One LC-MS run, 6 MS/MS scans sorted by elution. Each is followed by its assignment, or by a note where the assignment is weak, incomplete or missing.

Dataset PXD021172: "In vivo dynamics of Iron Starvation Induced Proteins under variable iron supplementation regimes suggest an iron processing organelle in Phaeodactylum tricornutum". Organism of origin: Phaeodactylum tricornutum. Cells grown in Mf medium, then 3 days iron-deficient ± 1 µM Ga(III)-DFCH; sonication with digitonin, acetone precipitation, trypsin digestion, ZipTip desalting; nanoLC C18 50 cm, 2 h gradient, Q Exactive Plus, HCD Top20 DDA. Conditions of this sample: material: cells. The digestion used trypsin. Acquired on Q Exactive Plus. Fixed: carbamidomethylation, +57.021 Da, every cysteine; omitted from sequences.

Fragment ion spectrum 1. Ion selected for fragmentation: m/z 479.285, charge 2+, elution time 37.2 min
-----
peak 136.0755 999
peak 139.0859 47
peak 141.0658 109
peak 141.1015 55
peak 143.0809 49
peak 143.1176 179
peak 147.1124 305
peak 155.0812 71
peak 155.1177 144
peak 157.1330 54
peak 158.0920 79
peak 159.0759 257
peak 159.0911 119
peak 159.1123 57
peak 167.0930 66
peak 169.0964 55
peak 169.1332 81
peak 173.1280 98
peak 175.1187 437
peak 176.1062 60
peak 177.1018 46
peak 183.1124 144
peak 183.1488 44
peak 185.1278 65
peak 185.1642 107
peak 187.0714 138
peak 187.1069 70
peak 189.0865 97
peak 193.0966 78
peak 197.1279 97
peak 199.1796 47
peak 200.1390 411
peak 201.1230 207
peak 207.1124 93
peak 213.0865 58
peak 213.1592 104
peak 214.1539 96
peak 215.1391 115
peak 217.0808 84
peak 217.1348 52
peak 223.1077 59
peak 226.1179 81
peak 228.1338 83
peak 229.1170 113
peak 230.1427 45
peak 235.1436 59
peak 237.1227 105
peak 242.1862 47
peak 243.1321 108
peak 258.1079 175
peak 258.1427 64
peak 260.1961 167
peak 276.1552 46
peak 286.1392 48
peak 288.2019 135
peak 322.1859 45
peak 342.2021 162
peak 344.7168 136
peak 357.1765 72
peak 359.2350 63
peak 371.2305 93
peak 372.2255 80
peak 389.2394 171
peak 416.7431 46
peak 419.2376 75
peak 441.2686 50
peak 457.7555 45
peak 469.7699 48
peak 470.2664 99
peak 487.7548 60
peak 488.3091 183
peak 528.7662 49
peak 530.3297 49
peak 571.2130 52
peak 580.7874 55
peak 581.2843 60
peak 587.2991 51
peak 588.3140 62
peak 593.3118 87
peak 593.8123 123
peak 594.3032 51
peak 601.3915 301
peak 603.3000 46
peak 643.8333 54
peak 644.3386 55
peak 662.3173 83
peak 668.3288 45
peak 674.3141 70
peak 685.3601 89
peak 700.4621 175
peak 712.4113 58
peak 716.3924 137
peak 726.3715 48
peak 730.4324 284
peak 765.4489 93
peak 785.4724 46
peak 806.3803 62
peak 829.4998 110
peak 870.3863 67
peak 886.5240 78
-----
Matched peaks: -
ID: no reliable match
Measured neutral mass: 956.555 Da

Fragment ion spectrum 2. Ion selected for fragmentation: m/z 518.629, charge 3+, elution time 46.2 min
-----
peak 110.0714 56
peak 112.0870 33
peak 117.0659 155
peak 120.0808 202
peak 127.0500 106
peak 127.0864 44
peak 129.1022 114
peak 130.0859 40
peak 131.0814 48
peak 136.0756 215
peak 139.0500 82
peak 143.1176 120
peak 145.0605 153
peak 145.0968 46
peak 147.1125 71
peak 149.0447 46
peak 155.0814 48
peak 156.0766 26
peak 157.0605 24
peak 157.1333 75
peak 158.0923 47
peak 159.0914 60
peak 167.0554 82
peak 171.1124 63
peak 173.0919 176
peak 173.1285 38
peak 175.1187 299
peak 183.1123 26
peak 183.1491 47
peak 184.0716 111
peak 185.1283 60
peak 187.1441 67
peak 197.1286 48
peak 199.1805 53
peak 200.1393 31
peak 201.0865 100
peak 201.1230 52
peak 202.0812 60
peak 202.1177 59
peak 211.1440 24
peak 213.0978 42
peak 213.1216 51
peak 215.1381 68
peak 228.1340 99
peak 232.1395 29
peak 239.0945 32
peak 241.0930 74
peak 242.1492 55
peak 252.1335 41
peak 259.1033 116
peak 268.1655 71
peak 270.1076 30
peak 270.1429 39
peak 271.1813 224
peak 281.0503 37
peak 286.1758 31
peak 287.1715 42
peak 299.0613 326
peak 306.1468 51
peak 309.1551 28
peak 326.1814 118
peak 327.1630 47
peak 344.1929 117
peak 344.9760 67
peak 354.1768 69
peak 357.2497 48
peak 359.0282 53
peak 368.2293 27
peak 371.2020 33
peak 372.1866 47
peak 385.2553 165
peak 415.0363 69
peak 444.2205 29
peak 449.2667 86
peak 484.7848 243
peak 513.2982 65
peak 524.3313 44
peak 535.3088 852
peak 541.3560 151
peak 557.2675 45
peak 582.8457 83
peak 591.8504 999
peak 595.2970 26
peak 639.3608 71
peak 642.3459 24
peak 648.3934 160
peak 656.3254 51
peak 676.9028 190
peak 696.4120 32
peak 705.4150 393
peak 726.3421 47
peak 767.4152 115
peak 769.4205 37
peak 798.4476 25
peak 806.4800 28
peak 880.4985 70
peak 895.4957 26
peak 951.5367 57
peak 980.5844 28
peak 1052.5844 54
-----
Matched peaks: -
ID: none found
Measured neutral mass: 1552.865 Da

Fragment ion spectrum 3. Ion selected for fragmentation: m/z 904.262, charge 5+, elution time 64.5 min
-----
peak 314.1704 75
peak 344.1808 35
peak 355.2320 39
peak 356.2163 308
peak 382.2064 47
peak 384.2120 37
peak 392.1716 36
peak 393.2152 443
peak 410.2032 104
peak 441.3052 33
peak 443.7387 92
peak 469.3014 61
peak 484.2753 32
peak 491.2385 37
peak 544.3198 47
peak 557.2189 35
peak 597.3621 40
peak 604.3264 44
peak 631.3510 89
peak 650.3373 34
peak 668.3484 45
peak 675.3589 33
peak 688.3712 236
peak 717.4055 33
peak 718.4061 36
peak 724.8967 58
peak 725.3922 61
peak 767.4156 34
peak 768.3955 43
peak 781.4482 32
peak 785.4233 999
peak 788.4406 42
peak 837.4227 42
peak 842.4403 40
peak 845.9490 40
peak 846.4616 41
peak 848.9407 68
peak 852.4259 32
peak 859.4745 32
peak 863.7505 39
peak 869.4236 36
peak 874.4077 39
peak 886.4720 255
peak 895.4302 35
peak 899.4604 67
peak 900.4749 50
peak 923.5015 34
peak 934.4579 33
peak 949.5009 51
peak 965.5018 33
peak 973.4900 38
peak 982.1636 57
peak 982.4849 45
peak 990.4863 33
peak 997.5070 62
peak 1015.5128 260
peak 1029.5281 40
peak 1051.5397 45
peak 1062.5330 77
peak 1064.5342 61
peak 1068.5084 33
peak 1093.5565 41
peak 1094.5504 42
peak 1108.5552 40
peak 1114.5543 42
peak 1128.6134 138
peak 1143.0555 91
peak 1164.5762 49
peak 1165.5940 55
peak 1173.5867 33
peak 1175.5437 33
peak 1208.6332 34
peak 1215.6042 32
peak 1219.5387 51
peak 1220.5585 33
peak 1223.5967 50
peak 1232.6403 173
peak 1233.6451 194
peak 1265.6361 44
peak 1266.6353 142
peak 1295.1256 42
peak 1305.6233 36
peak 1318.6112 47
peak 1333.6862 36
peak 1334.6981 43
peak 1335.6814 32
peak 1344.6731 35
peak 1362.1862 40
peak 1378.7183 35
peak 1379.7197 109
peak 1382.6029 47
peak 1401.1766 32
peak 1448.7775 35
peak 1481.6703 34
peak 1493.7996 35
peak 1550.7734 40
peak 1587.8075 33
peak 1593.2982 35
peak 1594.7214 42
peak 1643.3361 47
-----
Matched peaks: -
ID: no reliable match
Measured neutral mass: 4516.274 Da

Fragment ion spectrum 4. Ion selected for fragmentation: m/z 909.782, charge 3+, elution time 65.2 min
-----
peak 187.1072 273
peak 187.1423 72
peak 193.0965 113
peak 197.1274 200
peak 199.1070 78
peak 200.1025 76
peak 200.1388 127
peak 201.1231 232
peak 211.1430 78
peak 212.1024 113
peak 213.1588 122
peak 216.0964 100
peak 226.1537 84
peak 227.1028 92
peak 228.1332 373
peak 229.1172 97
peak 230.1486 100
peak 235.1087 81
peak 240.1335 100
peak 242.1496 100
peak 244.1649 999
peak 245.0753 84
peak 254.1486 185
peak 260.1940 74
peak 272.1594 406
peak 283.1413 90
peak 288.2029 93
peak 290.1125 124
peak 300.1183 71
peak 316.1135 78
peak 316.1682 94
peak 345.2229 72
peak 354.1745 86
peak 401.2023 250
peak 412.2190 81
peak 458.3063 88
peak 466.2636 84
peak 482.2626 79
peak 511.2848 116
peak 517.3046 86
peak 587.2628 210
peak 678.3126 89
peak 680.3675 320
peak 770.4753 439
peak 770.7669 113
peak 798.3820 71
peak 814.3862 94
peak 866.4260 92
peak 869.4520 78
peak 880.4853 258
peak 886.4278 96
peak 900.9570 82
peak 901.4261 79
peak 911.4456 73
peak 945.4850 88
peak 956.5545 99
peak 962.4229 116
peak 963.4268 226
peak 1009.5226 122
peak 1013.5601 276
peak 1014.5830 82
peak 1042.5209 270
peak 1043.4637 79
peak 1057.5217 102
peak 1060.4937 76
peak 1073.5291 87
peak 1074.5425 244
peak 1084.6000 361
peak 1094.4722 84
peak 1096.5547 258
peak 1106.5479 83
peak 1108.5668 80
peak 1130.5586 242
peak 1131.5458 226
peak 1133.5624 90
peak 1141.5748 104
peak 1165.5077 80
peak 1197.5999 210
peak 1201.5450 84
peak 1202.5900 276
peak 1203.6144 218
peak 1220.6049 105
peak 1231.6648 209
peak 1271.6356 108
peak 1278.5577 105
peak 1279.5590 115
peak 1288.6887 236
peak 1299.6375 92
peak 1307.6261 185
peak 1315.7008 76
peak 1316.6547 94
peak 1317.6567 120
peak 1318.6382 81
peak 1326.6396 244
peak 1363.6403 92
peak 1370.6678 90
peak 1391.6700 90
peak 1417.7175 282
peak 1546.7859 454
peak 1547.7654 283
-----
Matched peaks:
- y2, 288.2029
- b4-H2O, 354.1745
- y4, 517.3046
- y5, 680.3675
- y7, 880.4853
- y8, 1009.5226
- y9, 1096.5547
- y10, 1197.5999
- y11, 1326.6396
ID: AAQTVANTIDESSLETSETVYQTLR, probability 90%
Modified residues: none | Cleavages seen: 8 of 24 | Taxon: Phaeodactylum tricornutum | Measured neutral mass: 2726.324 Da

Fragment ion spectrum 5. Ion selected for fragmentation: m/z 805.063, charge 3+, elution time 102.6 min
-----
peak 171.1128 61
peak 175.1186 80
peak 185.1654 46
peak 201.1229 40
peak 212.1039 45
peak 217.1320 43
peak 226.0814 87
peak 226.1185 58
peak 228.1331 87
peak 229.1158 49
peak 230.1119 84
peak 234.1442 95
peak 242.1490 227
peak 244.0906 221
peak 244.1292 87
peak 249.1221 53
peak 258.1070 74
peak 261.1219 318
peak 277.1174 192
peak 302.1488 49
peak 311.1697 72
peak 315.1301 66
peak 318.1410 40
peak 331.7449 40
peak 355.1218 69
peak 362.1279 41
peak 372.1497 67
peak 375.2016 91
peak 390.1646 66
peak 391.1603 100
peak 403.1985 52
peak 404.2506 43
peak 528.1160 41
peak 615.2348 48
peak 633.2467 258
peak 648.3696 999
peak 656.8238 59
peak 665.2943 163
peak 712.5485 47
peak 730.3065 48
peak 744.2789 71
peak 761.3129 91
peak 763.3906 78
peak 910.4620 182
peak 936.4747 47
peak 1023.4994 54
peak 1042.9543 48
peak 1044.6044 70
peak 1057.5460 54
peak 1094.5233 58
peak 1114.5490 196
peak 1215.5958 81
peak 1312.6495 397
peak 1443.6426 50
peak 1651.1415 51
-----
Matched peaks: -
ID: not identified
Measured neutral mass: 2412.167 Da

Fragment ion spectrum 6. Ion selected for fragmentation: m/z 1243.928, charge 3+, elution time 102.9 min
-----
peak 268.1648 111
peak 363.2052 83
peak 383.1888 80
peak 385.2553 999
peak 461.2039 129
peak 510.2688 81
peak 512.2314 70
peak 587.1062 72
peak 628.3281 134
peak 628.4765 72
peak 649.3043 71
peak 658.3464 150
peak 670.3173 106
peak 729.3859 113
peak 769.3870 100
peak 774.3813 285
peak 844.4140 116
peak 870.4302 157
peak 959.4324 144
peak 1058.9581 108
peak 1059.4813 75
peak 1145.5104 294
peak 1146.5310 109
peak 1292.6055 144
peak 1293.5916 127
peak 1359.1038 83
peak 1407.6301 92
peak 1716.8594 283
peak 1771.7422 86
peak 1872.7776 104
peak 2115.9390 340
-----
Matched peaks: -
ID: unassigned
Measured neutral mass: 3728.762 Da